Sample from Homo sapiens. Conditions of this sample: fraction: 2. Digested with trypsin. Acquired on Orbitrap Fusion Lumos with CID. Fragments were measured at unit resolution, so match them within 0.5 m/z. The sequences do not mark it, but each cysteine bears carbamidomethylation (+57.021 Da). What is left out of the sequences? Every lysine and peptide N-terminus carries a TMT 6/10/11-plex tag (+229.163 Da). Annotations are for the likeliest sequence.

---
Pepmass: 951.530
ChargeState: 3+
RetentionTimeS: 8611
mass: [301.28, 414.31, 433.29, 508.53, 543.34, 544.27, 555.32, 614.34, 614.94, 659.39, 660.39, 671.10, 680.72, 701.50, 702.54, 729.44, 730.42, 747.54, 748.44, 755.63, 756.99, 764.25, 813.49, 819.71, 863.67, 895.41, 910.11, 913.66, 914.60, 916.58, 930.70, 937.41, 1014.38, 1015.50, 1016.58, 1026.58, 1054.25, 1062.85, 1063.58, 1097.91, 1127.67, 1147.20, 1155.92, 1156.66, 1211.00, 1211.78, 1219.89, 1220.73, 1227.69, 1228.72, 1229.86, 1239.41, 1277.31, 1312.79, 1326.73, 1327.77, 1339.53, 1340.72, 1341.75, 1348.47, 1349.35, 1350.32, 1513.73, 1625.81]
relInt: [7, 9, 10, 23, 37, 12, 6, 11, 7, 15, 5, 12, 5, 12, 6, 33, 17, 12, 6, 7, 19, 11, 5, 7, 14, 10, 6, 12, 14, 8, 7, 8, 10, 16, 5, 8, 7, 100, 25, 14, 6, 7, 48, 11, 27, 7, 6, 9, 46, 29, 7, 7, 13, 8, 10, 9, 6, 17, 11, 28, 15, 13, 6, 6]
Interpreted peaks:
- y2+, 433.29
- y4+, 659.39
- y6+, 916.58
- y7+, 1015.50
- y7++, 508.53
- y9+, 1227.69
- y9++, 614.34
- y10+, 1340.72
- y10++, 671.10
- y11++, 764.25
- y13++, 863.67
- y16++, 1014.38
- y17++, 1062.85
- y18++, 1155.92
- b1+, 301.28
- b2+, 414.31
- b3+, 543.34
- b4+, 729.44
- b7+, 1026.58
- b8+, 1127.67
- b10+, 1326.73
- b11++, 756.99
- b12+, 1625.81
- b12++, 813.49
- b17++, 1097.91
- b20++, 1239.41
- b6-H2O+, 895.41
- a4+, 701.50
- b19++ or y19-H2O++, 1211.00
- b3+ M+1, 544.27
- y4+ M+1, 660.39
- b4+ M+1, 730.42
- y7+ M+1, 1016.58
- y9+ M+1, 1228.72
- b10+ M+1, 1327.77
- y10+ M+1, 1341.75
Peptide: ALEWPSLTAQWLPDVTRPEGK - 99%
Modifications: only the fixed ones
Elemental formula: C126[13C]8H208N30[15N]2O36
Explained intensity: 70%
Backbone bonds with an ion: 15 of 20
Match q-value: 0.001
Source protein: Histone-binding protein RBBP4 (RBBP4, Q09028)
Protein positions: 39-59
Taxon: Homo sapiens
Measured neutral mass: 2851.568 Da